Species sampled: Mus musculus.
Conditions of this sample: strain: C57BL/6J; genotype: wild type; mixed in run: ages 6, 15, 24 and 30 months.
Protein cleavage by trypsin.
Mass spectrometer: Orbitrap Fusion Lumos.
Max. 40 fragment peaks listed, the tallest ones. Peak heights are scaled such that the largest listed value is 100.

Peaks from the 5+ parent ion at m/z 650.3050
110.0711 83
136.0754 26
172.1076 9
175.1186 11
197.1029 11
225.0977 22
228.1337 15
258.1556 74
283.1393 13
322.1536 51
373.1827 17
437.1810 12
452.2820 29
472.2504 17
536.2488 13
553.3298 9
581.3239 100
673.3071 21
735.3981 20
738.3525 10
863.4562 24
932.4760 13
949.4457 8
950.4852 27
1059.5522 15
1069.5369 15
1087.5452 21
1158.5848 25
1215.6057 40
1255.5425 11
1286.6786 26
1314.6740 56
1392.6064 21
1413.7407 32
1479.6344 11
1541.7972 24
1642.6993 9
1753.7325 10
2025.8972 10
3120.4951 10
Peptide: [TMTpro]-FEPGQSHAGVVQYSHNQM[Oxidation]QEHVDM[Oxidation]R
How sure: 99%
PTMs: a TMTpro tag on the N-terminus, oxidation on M18 and oxidation on M24
Chemical formula: C131[13C]7H208N40[15N]2O45S2
Bonds covered: 16 of 24
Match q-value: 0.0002
Species: Mus musculus
Neutral mass: 3246.489 Da
Annotated peaks:
110.0711: imm H
136.0754: imm Y
175.1186: y1
197.1029: int(SH-CO)
225.0977: int(SH)
228.1337: int(VQ)
258.1556: y2-CH4SO
283.1393: int(PGQ)
322.1536: y2
373.1827: y3-CH4SO
437.1810: y3
452.2820: b1
472.2504: y4-CH4SO
536.2488: y4
553.3298: a2
581.3239: b2
673.3071: y5
735.3981: b4
738.3525: y6-CH4SO
863.4562: b5
932.4760: b6-H2O
950.4852: b6
1059.5522: a7
1069.5369: b7-H2O
1087.5452: b7
1158.5848: b8
1215.6057: b9
1255.5425: y10-CH4SO
1286.6786: a10
1314.6740: b10
1392.6064: y11-CH4SO
1413.7407: b11
1479.6344: y12-CH4SO
1541.7972: b12
1642.6993: y13-CH4SO